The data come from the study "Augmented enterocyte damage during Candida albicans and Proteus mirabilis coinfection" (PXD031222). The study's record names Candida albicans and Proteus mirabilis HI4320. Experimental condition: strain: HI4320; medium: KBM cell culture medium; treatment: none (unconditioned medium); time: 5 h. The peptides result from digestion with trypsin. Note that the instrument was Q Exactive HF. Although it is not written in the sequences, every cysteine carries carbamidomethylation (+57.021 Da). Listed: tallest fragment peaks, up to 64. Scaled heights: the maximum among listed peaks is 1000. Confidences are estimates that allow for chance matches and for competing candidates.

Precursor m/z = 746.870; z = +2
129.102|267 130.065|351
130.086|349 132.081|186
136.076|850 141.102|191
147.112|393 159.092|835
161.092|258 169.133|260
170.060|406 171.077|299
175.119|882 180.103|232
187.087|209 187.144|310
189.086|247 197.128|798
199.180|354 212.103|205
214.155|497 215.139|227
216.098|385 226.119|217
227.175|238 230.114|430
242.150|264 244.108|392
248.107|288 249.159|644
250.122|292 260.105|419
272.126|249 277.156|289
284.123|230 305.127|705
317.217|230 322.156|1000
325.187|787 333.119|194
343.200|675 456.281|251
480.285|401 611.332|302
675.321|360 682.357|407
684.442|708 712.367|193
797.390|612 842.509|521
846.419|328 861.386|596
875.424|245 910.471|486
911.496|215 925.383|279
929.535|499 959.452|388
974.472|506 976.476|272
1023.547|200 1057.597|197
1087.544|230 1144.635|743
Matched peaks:
| m/z | ion |
|---|---|
| 129.102 | y1-H2O |
| 130.086 | y1-NH3 |
| 136.076 | imm. Y |
| 147.112 | y1 |
| 161.092 | a2 |
| 171.077 | b2-H2O |
| 189.086 | b2 |
| 272.126 | b3-H2O |
| 317.217 | y3 |
| 712.367 | y6 |
| 875.424 | y7 |
| 959.452 | y8-NH3 |
| 976.476 | y8 |
Assignment: STTNLTYTMYGIK
Reliability: 0.99
Calculated mass: 1491.7279 Da; From protein: Glutaredoxin-related protein (PMI1555, B4EY69); Organism: Proteus mirabilis; Neutral mass: 1491.725 Da; Order taken from the database: S1-T2, T3-L5, T8-Y10, G11-I12
Probable second peptide in the scan: WYSQSGTPVLTVR (2+), giving y1 175.119, y6 684.442, y8 842.509, y9 929.535, y10 1057.597, y11 1144.635